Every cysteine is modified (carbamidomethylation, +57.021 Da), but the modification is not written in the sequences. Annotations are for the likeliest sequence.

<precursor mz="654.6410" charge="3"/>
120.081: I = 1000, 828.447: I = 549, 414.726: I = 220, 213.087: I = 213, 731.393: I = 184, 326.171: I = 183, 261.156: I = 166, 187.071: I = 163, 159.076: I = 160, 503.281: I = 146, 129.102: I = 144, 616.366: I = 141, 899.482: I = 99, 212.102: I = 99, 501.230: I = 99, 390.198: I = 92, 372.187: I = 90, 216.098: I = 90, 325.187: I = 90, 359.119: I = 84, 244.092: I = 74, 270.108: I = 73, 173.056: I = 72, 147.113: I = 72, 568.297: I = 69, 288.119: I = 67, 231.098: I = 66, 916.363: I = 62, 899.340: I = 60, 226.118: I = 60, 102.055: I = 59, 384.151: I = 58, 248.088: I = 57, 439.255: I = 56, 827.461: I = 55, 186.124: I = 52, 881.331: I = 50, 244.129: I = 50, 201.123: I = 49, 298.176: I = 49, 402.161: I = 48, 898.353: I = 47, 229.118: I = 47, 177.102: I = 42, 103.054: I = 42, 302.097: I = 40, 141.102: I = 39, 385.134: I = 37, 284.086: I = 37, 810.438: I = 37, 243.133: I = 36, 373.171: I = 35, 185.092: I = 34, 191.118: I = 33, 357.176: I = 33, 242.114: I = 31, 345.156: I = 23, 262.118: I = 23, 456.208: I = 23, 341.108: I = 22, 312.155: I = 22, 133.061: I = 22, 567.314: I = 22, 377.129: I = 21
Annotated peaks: 147.113 is y1 +K; 261.156 is y2 +N; 390.198 is y3 +E; 503.281 is y4 +L; 616.366 is y5 +I; 731.393 is y6 +N(deam); 828.447 is y7 +P; 414.726 is y7²⁺; 899.482 is y8 +A; 187.071 is b2 +DA; 288.119 is b3 +T; 402.161 is b4 +N; 501.230 is b5 +V; 916.363 is b10; 129.102 is y1-H2O; 244.129 is y2-NH3; 372.187 is y3-H2O; 373.171 is y3-NH3; 810.438 is y7-H2O; 270.108 is b3-H2O; 384.151 is b4-H2O; 385.134 is b4-NH3; 898.353 is b10-H2O; 899.340 is b10-NH3; 159.076 is a2; 173.056 is int(GD); 185.092 is int(PN(deam)-CO); 201.123 is int(N(deam)I-CO); 213.087 is int(PN(deam)); 216.098 is int(TN); 229.118 is int(N(deam)I); 243.133 is int(LE); 244.092 is int(EN); 262.118 is int(GGF); 284.086 is int(GDE-H2O); 302.097 is int(GDE); 326.171 is int(PN(deam)I); 357.176 is int(LEN); 359.119 is int(GDEG); 439.255 is int(PN(deam)IL); 568.297 is int(PN(deam)ILE); 102.055 is E immonium; 120.081 is F immonium
ID: DATNVGDEGGFAPN(deam)ILENK 99%
Modifications: deamidation on N14; Elemental formula: C83H128N22O33; Precursor error: -0.1 ppm; Matched intensity: 85%; Source protein: Alpha-enolase (ENO1, P06733); Position in protein: 203-221; Neutral mass: 1960.901 Da; Order not shown by the fragments: D1-A2, G6-G10

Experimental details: Sample: Homo sapiens. SILAC-labelled resting and IL-2-stimulated (5 min) T lymphocytes were mixed, nuclei isolated, proteins digested, phosphopeptides enriched with TiO2 beads and fractionated; LC-MS/MS on a Q Exactive. Experimental condition: material: T lymphocyte nuclei; extract: TiO2 phosphopeptide enrichment; silac mix: resting vs IL-2 stimulated 5 min. Enzymatic digestion was performed using trypsin. Fragmentation | HCD.